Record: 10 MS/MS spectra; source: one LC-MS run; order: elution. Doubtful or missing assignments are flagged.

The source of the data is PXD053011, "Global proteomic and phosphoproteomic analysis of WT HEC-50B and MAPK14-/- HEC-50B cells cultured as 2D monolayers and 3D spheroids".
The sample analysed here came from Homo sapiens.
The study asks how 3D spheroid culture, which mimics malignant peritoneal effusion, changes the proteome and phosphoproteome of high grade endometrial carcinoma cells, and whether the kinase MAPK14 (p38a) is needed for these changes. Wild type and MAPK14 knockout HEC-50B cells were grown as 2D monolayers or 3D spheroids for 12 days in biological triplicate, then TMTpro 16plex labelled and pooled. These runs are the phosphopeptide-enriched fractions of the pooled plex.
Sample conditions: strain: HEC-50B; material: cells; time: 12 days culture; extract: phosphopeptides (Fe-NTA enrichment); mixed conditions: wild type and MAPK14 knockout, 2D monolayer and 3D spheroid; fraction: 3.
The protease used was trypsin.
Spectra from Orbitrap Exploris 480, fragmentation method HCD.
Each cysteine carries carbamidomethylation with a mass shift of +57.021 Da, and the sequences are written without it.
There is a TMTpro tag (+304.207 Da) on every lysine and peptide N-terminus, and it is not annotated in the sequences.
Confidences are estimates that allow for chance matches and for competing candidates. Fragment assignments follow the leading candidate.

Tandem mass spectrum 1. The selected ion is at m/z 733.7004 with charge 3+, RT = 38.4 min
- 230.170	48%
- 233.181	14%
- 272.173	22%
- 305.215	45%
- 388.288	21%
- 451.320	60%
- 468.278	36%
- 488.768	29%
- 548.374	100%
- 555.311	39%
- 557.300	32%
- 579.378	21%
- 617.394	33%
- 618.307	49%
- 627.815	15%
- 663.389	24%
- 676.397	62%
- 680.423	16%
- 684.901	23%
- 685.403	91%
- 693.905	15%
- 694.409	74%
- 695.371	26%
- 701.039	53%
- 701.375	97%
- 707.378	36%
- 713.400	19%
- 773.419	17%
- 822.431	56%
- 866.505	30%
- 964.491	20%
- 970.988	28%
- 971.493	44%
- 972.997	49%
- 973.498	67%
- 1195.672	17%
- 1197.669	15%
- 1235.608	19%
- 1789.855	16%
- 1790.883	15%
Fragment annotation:
ion	m/z
y1+	451.320
y2+	579.378
y3+	680.423
y4+	866.505
b2+	557.300
b3+	713.400
b6-H3PO4++	488.768
b9-H3PO4+	1235.608
b9-H3PO4++	618.307
a3+	685.403
prec-H3PO4+++	701.039
cleaved tag	305.215
prec-H3PO4+++ isotope	701.375
Call: HDRPPS[Phospho]SGDWTQK
How sure: 0.95
Elemental formula: C80[13C]14H146N23[15N]4O31P | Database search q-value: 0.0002

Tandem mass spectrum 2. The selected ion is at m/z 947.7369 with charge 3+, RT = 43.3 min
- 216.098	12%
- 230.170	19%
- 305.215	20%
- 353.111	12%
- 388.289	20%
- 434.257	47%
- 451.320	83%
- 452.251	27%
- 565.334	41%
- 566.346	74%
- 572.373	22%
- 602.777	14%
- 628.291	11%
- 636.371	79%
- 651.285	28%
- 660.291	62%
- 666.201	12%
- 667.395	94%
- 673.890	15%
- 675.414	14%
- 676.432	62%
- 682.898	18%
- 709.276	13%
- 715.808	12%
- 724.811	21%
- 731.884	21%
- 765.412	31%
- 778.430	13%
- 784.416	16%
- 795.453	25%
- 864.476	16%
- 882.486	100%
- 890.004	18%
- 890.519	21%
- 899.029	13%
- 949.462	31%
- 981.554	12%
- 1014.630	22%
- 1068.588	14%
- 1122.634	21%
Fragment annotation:
ion	m/z
y1+	451.320
y2+	566.346
y3+	667.395
y4+	795.453
y5+	882.486
y6+	981.554
y7+	1068.588
b1+	452.251
b2+	565.334
b3+	636.371
b4+	765.412
y4-NH3+	778.430
y5-H2O+	864.476
b3-CH4SO+	572.373
b6-H3PO4+	949.462
SQ internal	216.098
cleaved tag	305.215
Call: M[Oxidation]LAES[Phospho]DES[Phospho]GDEESVSQTDK
How sure: 0.98
Elemental formula: C96[13C]14H181N23[15N]4O53P2S | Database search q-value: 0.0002

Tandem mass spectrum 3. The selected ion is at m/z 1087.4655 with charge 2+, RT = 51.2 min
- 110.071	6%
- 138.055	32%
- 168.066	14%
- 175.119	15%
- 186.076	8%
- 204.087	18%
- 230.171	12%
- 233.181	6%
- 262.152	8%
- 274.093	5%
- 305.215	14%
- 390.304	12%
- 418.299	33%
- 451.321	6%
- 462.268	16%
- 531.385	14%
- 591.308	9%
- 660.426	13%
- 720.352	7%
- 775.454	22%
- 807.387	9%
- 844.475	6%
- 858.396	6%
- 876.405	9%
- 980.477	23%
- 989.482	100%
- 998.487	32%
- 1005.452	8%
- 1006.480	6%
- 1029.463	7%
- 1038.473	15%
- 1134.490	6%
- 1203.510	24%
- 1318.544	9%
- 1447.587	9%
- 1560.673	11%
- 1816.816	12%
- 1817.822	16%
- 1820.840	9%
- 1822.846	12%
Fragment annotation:
ion	m/z
y1+	175.119
y2+	262.152
y4+	462.268
y5+	591.308
y6+	720.352
y7+	807.387
b1+	418.299
b2+	531.385
b3+	660.426
b4+	775.454
y8-H3PO4+	876.405
y9-H3PO4+	1005.452
y10-H3PO4+	1134.490
b5-H3PO4+	844.475
a1+	390.304
prec-H3PO4++	1038.473
cleaved tag	305.215
Call: LLEDS[Phospho]EES[Phospho]SEETVSR
How sure: 0.90
Lower-ranked matches: LLEDS[Phospho]EESS[Phospho]EETVSR (confidence 0.05)
Elemental formula: C76[13C]7H139N19[15N]2O42P2

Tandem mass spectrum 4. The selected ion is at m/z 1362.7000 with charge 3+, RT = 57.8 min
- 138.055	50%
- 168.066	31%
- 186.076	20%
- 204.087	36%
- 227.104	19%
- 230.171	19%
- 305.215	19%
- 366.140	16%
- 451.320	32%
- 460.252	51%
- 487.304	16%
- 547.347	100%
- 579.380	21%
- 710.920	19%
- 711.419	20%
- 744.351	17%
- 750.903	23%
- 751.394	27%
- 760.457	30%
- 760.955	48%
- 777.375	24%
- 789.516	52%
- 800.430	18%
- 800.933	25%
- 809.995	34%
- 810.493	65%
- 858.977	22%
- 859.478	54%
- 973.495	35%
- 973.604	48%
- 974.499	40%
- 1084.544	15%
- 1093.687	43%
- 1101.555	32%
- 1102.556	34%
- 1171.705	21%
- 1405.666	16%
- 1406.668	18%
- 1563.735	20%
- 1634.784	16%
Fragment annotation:
ion	m/z
y4+	460.252
y7+	777.375
y9+	973.495
y10+	1101.555
b10++	858.977
b5-H3PO4+	1093.687
b5-H3PO4++	547.347
b8-H3PO4++	710.920
b8-H2O++	750.903
b8-NH3++	751.394
b9-H3PO4++	760.457
b9-H2O++	800.430
b9-NH3++	800.933
b10-H3PO4++	809.995
PE internal	227.104
cleaved tag	305.215
b8-H3PO4++ isotope	711.419
b9-H3PO4++ isotope	760.955
b10-H3PO4++ isotope	810.493
y9+ isotope	974.499
y10+ isotope	1102.556
Call: SSVKT[Phospho]PETVVPTAPELQASASTDQPVTSEPTSR
How sure: 0.65
Lower-ranked matches: SS[Phospho]VKTPETVVPTAPELQASASTDQPVTSEPTSR (confidence 0.15); S[Phospho]SVKTPETVVPTAPELQASASTDQPVTSEPTSR (confidence 0.10)

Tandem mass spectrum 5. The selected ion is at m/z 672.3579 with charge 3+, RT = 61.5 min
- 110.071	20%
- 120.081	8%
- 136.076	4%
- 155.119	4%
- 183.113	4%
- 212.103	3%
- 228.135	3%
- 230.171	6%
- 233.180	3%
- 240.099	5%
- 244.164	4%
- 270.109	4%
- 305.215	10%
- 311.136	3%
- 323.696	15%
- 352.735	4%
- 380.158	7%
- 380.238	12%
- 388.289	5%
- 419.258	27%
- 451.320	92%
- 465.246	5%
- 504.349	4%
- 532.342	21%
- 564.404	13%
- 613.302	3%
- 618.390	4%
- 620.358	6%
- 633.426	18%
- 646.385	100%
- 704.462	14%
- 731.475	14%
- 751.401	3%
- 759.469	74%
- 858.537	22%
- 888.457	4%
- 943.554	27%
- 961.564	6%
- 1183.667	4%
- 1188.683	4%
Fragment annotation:
ion	m/z
y1+	451.320
y2+	564.404
b1+	419.258
b2+	532.342
b3+	646.385
b4+	759.469
b5+	858.537
y3-H3PO4+	633.426
y4-H3PO4+	704.462
y4-H3PO4++	352.735
a2+	504.349
a3+	618.390
a4+	731.475
LN internal	228.135
LVS[Phospho] internal	380.158
cleaved tag	305.215
Call: NLNLVS[Phospho]STAS[Phospho]IK
How sure: 0.45
Lower-ranked matches: NLNLVSS[Phospho]TAS[Phospho]IK (confidence 0.40); NLNLVSST[Phospho]AS[Phospho]IK (confidence 0.15)

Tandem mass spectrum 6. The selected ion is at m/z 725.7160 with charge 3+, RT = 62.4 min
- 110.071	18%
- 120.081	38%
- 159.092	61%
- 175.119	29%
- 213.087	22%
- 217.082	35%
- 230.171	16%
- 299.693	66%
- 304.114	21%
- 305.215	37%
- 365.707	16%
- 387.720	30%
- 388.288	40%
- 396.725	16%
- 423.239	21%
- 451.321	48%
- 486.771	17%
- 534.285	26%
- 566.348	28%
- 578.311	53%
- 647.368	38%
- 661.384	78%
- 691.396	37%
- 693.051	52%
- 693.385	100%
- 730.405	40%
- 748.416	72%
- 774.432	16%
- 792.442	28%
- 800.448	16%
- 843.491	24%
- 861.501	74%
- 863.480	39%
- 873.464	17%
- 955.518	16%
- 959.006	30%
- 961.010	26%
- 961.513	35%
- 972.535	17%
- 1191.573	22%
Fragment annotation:
ion	m/z
y1+	175.119
y5++	299.693
b3+	578.311
b4+	691.396
b5+	792.442
b6+	863.480
y9-H3PO4+	972.535
y9-H3PO4++	486.771
b5-H2O+	774.432
prec-H3PO4+++	693.051
immonium F	120.081
cleaved tag	305.215
prec-H3PO4+++ isotope	693.385
Call: SGELTALEFSAS[Phospho]PGLRR
How sure: 0.75
Lower-ranked matches: SGELTALEFS[Phospho]ASPGLRR (confidence 0.15)

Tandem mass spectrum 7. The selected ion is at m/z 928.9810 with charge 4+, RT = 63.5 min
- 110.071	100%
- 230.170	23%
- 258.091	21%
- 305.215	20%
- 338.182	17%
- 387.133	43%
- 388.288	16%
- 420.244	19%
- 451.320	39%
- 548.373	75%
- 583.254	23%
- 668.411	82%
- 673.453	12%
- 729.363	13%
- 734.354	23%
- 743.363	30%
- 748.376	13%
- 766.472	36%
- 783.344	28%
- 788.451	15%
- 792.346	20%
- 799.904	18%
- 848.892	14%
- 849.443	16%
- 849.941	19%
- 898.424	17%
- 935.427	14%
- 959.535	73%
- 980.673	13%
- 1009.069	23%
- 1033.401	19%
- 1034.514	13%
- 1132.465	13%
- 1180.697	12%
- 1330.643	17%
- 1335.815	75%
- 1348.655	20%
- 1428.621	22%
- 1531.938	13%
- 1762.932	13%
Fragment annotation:
ion	m/z
y1+	451.320
y2+	548.373
y3+	980.673
y6+	1335.815
y6++	668.411
y8+	1531.938
y8++	766.472
y11++	959.535
y12++	1009.069
b1+	420.244
b6+	1033.401
b7+	1132.465
b11++	792.346
b12++	848.892
b13++	898.424
b6-H3PO4+	935.427
b10-H3PO4+	1348.655
b10-H2O+	1428.621
b11-H3PO4++	743.363
b11-H2O++	783.344
b12-H3PO4++	799.904
b13-H3PO4++	849.443
PC internal	258.091
LSH internal	338.182
PCE internal	387.133
PCEPV internal	583.254
PEEK internal	788.451
immonium H	110.071
cleaved tag	305.215
b13-H3PO4++ isotope	849.941
Call: DTS[Phospho]SEEVNLSHIVPCEPVPEEKPK
How sure: 0.45
Lower-ranked matches: DTSS[Phospho]EEVNLSHIVPCEPVPEEKPK (confidence 0.30); DT[Phospho]SSEEVNLSHIVPCEPVPEEKPK (confidence 0.20)

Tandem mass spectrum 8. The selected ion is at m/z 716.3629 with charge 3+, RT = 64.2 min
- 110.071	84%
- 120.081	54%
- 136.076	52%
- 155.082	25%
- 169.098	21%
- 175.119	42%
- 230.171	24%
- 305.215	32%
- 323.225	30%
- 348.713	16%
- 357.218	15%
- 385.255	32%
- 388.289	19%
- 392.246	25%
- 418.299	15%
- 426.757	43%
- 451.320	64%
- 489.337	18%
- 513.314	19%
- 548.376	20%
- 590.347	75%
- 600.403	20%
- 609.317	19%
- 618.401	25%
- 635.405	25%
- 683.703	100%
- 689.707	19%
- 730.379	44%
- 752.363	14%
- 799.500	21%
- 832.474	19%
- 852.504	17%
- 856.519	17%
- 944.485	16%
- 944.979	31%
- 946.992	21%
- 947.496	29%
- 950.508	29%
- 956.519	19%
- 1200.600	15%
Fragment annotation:
ion	m/z
y1+	175.119
y3+	385.255
y6++	392.246
b3+	590.347
b5+	832.474
y7-H3PO4+	852.504
y7-H3PO4++	426.757
y10-H3PO4++	609.317
y12-H3PO4++	730.379
prec-H3PO4+++	683.703
immonium Y	136.076
cleaved tag	305.215
Call: GLDIESYDS[Phospho]LERPLR
How sure: 0.90
Elemental formula: C84[13C]7H149N22[15N]2O33P

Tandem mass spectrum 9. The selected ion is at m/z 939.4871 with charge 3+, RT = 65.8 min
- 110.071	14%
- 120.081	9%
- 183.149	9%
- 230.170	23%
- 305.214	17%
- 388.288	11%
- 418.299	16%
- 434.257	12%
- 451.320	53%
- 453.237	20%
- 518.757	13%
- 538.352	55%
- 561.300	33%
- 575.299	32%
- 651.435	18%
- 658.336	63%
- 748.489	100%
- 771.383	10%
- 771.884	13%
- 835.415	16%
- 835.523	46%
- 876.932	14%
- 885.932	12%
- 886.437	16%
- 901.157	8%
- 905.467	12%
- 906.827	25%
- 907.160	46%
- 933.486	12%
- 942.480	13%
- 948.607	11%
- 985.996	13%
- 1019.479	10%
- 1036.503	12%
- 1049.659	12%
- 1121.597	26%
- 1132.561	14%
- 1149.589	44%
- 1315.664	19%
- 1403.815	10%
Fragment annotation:
ion	m/z
y1+	451.320
y2+	538.352
y3+	651.435
y4+	748.489
y5+	835.523
y6+	948.607
y7+	1049.659
y10+	1403.815
b1+	434.257
b5+	905.467
b5++	453.237
b6+	1036.503
b6++	518.757
b7+	1149.589
b7++	575.299
b6-NH3+	1019.479
b7-NH3+	1132.561
b9-H3PO4+	1315.664
b9-H3PO4++	658.336
b11-H3PO4++	771.383
b12-H3PO4++	835.415
b13-H3PO4++	885.932
b14-H3PO4++	942.480
b15-H3PO4++	985.996
a7+	1121.597
prec-H3PO4+++	906.827
prec-H2O+++	933.486
cleaved tag	305.214
b11-H3PO4++ isotope	771.884
b13-H3PO4++ isotope	886.437
prec-H3PO4+++ isotope	907.160
Call: EAERDMLPS[Phospho]PEQTLSPLSK
How sure: 0.99
Elemental formula: C106[13C]14H201N26[15N]4O42PS

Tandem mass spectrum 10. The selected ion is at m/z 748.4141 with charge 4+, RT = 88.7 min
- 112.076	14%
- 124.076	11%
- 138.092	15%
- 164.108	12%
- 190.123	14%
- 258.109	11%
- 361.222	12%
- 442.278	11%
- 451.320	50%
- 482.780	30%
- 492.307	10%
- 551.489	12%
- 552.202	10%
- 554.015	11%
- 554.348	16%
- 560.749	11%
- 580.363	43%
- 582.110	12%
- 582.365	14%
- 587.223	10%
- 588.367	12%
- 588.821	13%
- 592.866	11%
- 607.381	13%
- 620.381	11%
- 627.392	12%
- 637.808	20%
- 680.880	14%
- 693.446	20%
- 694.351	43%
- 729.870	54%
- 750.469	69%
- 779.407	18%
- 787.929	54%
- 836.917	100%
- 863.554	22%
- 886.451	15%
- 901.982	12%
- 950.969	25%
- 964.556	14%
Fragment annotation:
ion	m/z
y1+	451.320
y2+	580.363
y3+	693.446
y4+	750.469
y5+	863.554
b8++	637.808
b9++	694.351
b10++	729.870
b11++	779.407
b12++	836.917
b13++	886.451
b14++	950.969
b6-H3PO4+	964.556
b6-H3PO4++	482.780
b8-H3PO4++	588.821
b10-H3PO4++	680.880
b12-H3PO4++	787.929
b14-H3PO4++	901.982
EQ internal	258.109
Call: ASRYS[Phospho]IPDLAVDVEQVIGLEK
How sure: 0.65
Lower-ranked matches: AS[Phospho]RYSIPDLAVDVEQVIGLEK (confidence 0.25)